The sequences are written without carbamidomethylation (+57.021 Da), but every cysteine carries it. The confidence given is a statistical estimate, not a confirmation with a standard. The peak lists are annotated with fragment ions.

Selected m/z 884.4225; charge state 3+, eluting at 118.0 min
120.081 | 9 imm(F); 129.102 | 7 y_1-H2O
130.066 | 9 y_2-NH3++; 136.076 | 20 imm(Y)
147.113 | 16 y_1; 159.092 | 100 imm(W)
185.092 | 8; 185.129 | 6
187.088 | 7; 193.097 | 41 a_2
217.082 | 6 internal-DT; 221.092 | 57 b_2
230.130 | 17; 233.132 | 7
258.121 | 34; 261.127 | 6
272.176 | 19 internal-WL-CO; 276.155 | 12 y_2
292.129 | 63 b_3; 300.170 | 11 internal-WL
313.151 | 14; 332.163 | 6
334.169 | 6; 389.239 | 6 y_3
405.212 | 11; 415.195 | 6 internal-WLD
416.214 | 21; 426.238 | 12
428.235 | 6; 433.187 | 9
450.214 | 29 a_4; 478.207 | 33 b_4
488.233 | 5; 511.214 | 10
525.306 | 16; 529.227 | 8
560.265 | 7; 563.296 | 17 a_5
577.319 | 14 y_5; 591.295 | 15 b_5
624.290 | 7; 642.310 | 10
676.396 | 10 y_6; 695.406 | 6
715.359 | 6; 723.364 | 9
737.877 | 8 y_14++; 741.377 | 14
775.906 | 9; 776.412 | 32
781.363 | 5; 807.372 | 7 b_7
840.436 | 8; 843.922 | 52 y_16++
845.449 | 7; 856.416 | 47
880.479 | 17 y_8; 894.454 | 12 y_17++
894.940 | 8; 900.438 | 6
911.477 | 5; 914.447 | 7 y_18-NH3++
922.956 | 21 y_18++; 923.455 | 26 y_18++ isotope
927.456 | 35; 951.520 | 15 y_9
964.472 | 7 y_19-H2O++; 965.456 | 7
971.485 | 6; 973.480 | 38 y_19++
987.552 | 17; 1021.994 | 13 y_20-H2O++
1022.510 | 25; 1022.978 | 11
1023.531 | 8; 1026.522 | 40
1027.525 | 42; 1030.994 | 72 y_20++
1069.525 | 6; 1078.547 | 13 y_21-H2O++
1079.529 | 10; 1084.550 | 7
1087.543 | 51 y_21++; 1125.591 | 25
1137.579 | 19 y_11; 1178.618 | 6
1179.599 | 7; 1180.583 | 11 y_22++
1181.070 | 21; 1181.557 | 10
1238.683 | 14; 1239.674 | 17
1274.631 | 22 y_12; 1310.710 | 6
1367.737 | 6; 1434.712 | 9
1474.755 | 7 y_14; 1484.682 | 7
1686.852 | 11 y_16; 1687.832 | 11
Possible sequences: {"GYAWLDTGTPDSLHDAAGFVSTLEK": 0.99}
Formula: C119H175N29O40

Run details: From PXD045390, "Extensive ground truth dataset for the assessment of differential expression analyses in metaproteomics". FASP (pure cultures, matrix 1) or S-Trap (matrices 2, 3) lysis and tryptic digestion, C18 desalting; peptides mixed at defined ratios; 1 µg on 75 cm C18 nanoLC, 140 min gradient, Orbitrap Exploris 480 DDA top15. The enzyme used for digestion was trypsin. MS2 spectra: HCD, acquired on Orbitrap Exploris 480.